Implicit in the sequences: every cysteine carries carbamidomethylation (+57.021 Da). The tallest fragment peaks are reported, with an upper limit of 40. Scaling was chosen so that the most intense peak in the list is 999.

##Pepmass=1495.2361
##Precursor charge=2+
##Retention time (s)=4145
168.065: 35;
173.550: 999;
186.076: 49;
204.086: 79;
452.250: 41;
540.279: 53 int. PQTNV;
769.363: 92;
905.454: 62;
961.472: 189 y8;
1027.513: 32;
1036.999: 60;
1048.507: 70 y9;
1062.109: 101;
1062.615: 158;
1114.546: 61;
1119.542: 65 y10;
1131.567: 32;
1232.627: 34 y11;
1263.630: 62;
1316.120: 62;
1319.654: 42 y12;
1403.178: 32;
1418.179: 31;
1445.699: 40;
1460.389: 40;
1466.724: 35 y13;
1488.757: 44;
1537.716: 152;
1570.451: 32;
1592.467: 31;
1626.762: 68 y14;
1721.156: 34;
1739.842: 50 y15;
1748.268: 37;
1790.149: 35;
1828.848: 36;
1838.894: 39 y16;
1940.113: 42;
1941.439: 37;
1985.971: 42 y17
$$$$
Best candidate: TLSYPQTNVFVICFSIASPPSYENVR, probability 90%
Theoretical neutral mass: 2988.4691 Da | Precursor mass error: -3.8 ppm | Matched intensity: 21% | Bond coverage: 10 of 25 | Protein's organism: Mus musculus | Precursor neutral mass: 2988.458 Da

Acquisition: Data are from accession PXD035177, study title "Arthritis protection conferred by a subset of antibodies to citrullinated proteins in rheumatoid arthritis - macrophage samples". The sample was prepared from Mus musculus. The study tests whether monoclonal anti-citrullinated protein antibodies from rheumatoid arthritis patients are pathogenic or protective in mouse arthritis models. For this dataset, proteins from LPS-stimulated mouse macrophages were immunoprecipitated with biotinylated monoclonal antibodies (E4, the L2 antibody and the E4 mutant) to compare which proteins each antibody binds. Conditions of this sample: material: macrophage protein extract; treatment: LPS stimulation overnight; dose: 500 ng/ml LPS; extract: immunoprecipitation with biotinylated monoclonal antibody. Digestion protease: trypsin. Spectra were recorded on Orbitrap Fusion Lumos using HCD fragmentation.